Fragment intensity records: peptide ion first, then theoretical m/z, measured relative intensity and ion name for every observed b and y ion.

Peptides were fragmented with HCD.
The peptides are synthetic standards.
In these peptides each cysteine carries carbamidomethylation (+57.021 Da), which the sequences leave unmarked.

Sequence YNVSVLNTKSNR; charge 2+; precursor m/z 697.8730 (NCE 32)
- Peak: 175.119, Intensity: 5 = y1
- Peak: 278.114, Intensity: 100 = b2
- Peak: 289.162, Intensity: 3 = y2
- Peak: 360.193, Intensity: 1 = y6^2
- Peak: 376.194, Intensity: 12 = y3
- Peak: 377.182, Intensity: 14 = b3
- Peak: 416.735, Intensity: 6 = y7^2
- Peak: 464.214, Intensity: 7 = b4
- Peak: 466.270, Intensity: 5 = y8^2
- Peak: 504.289, Intensity: 8 = y4
- Peak: 509.786, Intensity: 15 = y9^2
- Peak: 510.280, Intensity: 6 = b9^2
- Peak: 559.320, Intensity: 16 = y10^2
- Peak: 563.282, Intensity: 2 = b5
- Peak: 605.337, Intensity: 14 = y5
- Peak: 616.341, Intensity: 7 = y11^2
- Peak: 719.379, Intensity: 41 = y6
- Peak: 832.464, Intensity: 68 = y7
- Peak: 931.532, Intensity: 31 = y8
- Peak: 1018.564, Intensity: 87 = y9
- Peak: 1019.552, Intensity: 32 = b9
- Peak: 1117.632, Intensity: 28 = y10
- Peak: 1231.675, Intensity: 3 = y11

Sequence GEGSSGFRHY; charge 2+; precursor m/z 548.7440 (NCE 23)
- Peak: 182.081, Intensity: 20 = y1
- Peak: 187.071, Intensity: 25 = b2
- Peak: 244.093, Intensity: 9 = b3
- Peak: 319.140, Intensity: 12 = y2
- Peak: 331.125, Intensity: 10 = b4
- Peak: 383.685, Intensity: 5 = y6^2
- Peak: 418.157, Intensity: 3 = b5
- Peak: 427.201, Intensity: 14 = y7^2
- Peak: 455.712, Intensity: 100 = y8^2
- Peak: 458.207, Intensity: 44 = b9^2
- Peak: 475.178, Intensity: 1 = b6
- Peak: 475.241, Intensity: 9 = y3
- Peak: 520.233, Intensity: 13 = y9^2
- Peak: 679.331, Intensity: 22 = y5
- Peak: 766.363, Intensity: 25 = y6
- Peak: 778.348, Intensity: 9 = b8
- Peak: 853.395, Intensity: 7 = y7
- Peak: 910.417, Intensity: 28 = y8
- Peak: 915.407, Intensity: 9 = b9

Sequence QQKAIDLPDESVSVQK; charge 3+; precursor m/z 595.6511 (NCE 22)
- Peak: 147.113, Intensity: 2 = y1
- Peak: 257.124, Intensity: 1 = b2
- Peak: 275.171, Intensity: 3 = y2
- Peak: 342.687, Intensity: 2 = b6^2
- Peak: 374.240, Intensity: 2 = y3
- Peak: 388.711, Intensity: 1 = y7^2
- Peak: 399.229, Intensity: 14 = b7^2
- Peak: 447.756, Intensity: 4 = b8^2
- Peak: 461.272, Intensity: 10 = y4
- Peak: 494.751, Intensity: 100 = y9^2
- Peak: 505.269, Intensity: 3 = b9^2
- Peak: 551.293, Intensity: 7 = y10^2
- Peak: 560.340, Intensity: 7 = y5
- Peak: 569.341, Intensity: 2 = b5
- Peak: 569.791, Intensity: 5 = b10^2
- Peak: 613.307, Intensity: 3 = b11^2
- Peak: 647.372, Intensity: 12 = y6
- Peak: 662.841, Intensity: 1 = b12^2
- Peak: 684.367, Intensity: 6 = b6
- Peak: 764.914, Intensity: 3 = y14^2
- Peak: 776.415, Intensity: 8 = y7
- Peak: 797.452, Intensity: 20 = b7
- Peak: 819.920, Intensity: 1 = b15^2
- Peak: 891.442, Intensity: 13 = y8
- Peak: 988.495, Intensity: 26 = y9

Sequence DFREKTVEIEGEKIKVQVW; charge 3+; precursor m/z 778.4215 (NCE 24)
- Peak: 778.938, Intensity: 100 = y13^2
- Peak: 1015.549, Intensity: 7 = b17^2

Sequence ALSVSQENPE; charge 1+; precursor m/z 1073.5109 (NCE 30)
- Peak: 148.060, Intensity: 2 = y1
- Peak: 185.128, Intensity: 14 = b2
- Peak: 245.113, Intensity: 100 = y2
- Peak: 272.160, Intensity: 31 = b3
- Peak: 359.156, Intensity: 29 = y3
- Peak: 371.229, Intensity: 14 = b4
- Peak: 458.261, Intensity: 13 = b5
- Peak: 586.320, Intensity: 13 = b6
- Peak: 703.289, Intensity: 7 = y6
- Peak: 715.362, Intensity: 29 = b7
- Peak: 829.405, Intensity: 21 = b8

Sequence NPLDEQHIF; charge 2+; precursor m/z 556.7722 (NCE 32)
- Peak: 166.086, Intensity: 100 = y1
- Peak: 212.103, Intensity: 21 = b2
- Peak: 279.170, Intensity: 17 = y2
- Peak: 325.187, Intensity: 16 = b3
- Peak: 394.682, Intensity: 4 = y6^2
- Peak: 416.229, Intensity: 24 = y3
- Peak: 417.691, Intensity: 17 = b7^2
- Peak: 499.751, Intensity: 35 = y8^2
- Peak: 544.288, Intensity: 11 = y4
- Peak: 673.330, Intensity: 10 = y5
- Peak: 697.315, Intensity: 12 = b6
- Peak: 788.357, Intensity: 54 = y6
- Peak: 834.374, Intensity: 13 = b7
- Peak: 901.441, Intensity: 33 = y7
- Peak: 998.494, Intensity: 12 = y8

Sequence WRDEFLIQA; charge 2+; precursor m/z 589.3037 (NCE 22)
- Peak: 218.114, Intensity: 47 = y2
- Peak: 331.198, Intensity: 11 = y3
- Peak: 424.208, Intensity: 11 = b6^2
- Peak: 444.282, Intensity: 1 = y4
- Peak: 480.751, Intensity: 24 = b7^2
- Peak: 544.780, Intensity: 30 = b8^2
- Peak: 587.257, Intensity: 2 = b4
- Peak: 734.326, Intensity: 8 = b5
- Peak: 847.410, Intensity: 63 = b6
- Peak: 960.494, Intensity: 100 = b7

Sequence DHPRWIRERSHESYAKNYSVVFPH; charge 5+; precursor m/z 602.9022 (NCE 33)
- Peak: 156.077, Intensity: 85 = y1
- Peak: 253.093, Intensity: 13 = b2
- Peak: 253.130, Intensity: 100 = y2
- Peak: 400.198, Intensity: 18 = y3
- Peak: 481.259, Intensity: 2 = b7^2
- Peak: 499.266, Intensity: 14 = y4
- Peak: 533.934, Intensity: 3 = b12^3
- Peak: 545.781, Intensity: 2 = b8^2
- Peak: 562.945, Intensity: 2 = b13^3
- Peak: 598.335, Intensity: 11 = y5
- Peak: 617.300, Intensity: 13 = b14^3
- Peak: 623.831, Intensity: 1 = b9^2
- Peak: 640.983, Intensity: 19 = y16^3
- Peak: 667.347, Intensity: 2 = b10^2
- Peak: 683.677, Intensity: 30 = b16^3
- Peak: 685.367, Intensity: 12 = y6
- Peak: 706.354, Intensity: 2 = y12^2
- Peak: 721.691, Intensity: 9 = b17^3
- Peak: 736.031, Intensity: 1 = y18^3
- Peak: 800.398, Intensity: 2 = b12^2
- Peak: 805.056, Intensity: 1 = b19^3
- Peak: 838.079, Intensity: 1 = b20^3
- Peak: 848.430, Intensity: 4 = y7
- Peak: 952.476, Intensity: 2 = b23^3
- Peak: 960.964, Intensity: 2 = b15^2